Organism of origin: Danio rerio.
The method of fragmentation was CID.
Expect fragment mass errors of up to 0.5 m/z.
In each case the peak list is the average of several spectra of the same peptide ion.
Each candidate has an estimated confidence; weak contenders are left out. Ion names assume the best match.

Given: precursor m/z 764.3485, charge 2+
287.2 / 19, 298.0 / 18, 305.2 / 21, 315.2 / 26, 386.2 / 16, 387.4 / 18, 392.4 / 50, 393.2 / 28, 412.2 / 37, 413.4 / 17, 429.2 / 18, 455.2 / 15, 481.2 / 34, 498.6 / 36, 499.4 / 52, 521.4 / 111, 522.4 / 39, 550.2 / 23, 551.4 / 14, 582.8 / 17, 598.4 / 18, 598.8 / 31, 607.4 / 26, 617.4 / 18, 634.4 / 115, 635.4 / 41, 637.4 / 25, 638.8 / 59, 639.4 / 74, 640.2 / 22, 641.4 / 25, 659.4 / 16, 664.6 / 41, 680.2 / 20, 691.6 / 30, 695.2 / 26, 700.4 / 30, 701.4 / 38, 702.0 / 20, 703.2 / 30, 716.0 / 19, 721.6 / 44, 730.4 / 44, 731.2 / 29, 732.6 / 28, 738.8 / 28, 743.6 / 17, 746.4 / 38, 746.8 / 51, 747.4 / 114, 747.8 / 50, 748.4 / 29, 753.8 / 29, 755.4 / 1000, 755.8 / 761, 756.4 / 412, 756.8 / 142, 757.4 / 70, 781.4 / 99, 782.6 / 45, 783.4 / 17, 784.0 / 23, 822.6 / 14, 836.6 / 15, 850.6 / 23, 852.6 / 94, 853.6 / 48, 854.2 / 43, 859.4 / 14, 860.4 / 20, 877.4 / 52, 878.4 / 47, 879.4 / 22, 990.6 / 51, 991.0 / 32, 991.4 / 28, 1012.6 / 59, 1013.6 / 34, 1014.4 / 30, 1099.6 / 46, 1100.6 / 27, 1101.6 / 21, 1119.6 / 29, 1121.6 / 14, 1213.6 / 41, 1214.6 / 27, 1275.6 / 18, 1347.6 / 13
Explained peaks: y3 at 305.2 | y4 at 392.4 | y5 at 521.4 | y6 at 634.4 | y7 at 781.4 | y8 at 852.6 | y9 at 1012.6 | y10 at 1099.6 | y11 at 1213.6 | y11++ at 607.4 | y12++ at 700.4 | b2 at 315.2 | b6 at 747.4 | b3-NH3 at 412.2 | b4-NH3 at 499.4 | b6-NH3 at 730.4 | b7-NH3 at 877.4 | b8-NH3 at 990.6 | b9-NH3 at 1119.6 | parent-H2O++ at 755.4 | y5 isotope at 522.4 | y6 isotope at 635.4 | y7 isotope at 782.6 | y8 isotope at 853.6 | y9 isotope at 1013.6 | y10 isotope at 1100.6 | y11 isotope at 1214.6
Possible sequences:
1) QWNSC[+57.0215]AFLESSAK (confident, 99%)
Formula: C66H98N18O22S; Calculated monoisotopic mass: 1526.6824 Da; Taxon: Danio rerio